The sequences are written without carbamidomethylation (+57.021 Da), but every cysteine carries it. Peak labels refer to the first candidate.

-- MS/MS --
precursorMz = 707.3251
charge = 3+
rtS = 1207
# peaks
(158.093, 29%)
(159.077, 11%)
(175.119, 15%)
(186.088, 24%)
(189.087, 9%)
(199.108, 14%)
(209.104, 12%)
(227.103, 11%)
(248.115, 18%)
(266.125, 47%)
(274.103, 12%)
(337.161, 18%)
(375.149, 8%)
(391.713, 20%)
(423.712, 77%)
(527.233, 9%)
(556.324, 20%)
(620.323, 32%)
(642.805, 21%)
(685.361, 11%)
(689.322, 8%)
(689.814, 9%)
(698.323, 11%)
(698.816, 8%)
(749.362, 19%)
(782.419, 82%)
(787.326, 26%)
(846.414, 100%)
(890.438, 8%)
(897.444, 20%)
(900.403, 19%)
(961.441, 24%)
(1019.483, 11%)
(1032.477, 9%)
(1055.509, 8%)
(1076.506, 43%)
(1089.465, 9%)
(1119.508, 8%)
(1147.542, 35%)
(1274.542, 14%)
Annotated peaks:
a2: 158.093
internal-SA: 159.077
y1: 175.119
b2: 186.088
internal-TS: 189.087
internal-PE-CO: 199.108
internal-PE: 227.103
internal-SAD: 274.103
internal-TSAD: 375.149
y7-CH4SO++: 391.713
y7++: 423.712
y5-CH4SO: 556.324
y5: 620.323
y6-CH4SO: 685.361
y6: 749.362
y7-CH4SO: 782.419
b7: 787.326
y7: 846.414
y8-CH4SO: 897.444
b8: 900.403
y8: 961.441
y9: 1032.477
y10-CH4SO: 1055.509
y10: 1119.508
b12: 1274.542
Sequences that fit:
* NADNKEDLTSADPEGQIM[+15.9949]R [99%]
Cleavages seen: 10 of 18

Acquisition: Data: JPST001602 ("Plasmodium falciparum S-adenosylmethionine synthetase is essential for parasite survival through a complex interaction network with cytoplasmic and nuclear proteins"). Sample conditions: organism: Plasmodium falciparum; strain: NF54; extract: streptavidin pull-down of biotinylated proteins; method: nanoLC-MS/MS Orbitrap Exploris 480 DDA positive mode. The protein sample was treated with trypsin for digestion. Tandem mass spectra were obtained by HCD.